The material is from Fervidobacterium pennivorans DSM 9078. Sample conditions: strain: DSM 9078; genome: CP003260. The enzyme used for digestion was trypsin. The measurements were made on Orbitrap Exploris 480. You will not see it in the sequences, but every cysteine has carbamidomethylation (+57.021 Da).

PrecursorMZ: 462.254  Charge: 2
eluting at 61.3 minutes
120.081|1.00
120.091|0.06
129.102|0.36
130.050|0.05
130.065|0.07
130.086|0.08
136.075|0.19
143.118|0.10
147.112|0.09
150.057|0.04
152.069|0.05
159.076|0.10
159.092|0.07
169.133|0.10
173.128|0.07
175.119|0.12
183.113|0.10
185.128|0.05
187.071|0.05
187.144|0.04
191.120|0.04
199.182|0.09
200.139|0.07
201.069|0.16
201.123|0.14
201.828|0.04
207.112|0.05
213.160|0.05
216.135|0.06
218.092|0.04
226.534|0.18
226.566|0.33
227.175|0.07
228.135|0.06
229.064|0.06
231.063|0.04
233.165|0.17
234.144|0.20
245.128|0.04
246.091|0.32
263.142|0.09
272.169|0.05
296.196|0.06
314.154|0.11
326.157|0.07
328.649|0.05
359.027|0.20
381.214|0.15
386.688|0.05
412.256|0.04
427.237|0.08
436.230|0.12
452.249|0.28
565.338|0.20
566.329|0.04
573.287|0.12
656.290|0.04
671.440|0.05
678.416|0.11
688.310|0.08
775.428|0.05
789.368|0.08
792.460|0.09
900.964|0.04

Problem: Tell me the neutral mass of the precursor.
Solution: 922.493 Da, from (m/z − 1.00728) × 2.

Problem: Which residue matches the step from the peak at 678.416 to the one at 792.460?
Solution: Observed 114.044, residue mass 114.043, matched to asparagine (N).

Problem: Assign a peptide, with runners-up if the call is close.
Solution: MNIIAFSK - 99%

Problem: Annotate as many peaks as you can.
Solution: 120.081 (imm(F)), 129.102 (y1-H2O), 130.086 (y1-NH3), 147.112 (y1), 216.135 (y2-H2O), 218.092 (a2), 229.064 (b2-NH3), 234.144 (y2), 246.091 (b2), 381.214 (y3), 412.256 (int NIIA), 452.249 (y4), 565.338 (y5), 678.416 (y6), 775.428 (y7-NH3), 792.460 (y7)

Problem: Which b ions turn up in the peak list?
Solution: b2.

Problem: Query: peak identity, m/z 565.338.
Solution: The ion y5 accounts for m/z 565.338: the last 5 residues (IAFSK), charge 1+.